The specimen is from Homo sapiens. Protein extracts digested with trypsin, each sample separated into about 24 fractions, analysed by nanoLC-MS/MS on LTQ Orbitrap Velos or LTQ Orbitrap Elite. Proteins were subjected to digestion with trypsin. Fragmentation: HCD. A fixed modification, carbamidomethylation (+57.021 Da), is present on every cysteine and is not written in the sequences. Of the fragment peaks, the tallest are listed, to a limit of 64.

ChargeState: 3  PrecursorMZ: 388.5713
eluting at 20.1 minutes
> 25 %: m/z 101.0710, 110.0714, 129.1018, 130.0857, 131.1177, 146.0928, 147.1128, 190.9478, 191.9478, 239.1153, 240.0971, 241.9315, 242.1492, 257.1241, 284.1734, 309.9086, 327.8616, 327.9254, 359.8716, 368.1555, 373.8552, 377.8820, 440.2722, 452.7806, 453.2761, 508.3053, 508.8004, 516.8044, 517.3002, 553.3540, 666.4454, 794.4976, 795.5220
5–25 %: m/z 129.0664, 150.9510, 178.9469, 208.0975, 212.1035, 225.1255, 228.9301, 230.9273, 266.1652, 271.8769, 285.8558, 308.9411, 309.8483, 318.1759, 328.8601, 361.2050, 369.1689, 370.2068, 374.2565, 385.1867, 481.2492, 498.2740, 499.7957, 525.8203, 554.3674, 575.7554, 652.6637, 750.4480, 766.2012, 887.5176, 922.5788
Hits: {"IQQQIIRHK": "secure"}
PTMs: none; Formula: C51H90N18O13; Monoisotopic mass: 1162.6935 Da; Explained intensity: 38%; Cleavages seen: 8 of 8; Protein match: Microtubule-actin cross-linking factor 1, isoforms 6/7 (MACF1, O94854); Location: 1616-1624
Identified fragments:
  101.0710 immonium Q
  110.0714 immonium H
  129.1018 y1-H2O
  130.0857 y1-NH3
  147.1128 y1
  225.1255 b2-NH3
  242.1492 b2
  284.1734 y2
  370.2068 b3
  440.2722 y3
  453.2761 y7-NH3++
  481.2492 b4-NH3
  498.2740 b4
  517.3002 y8-NH3++
  525.8203 y8++
  553.3540 y4
  666.4454 y5
  794.4976 y6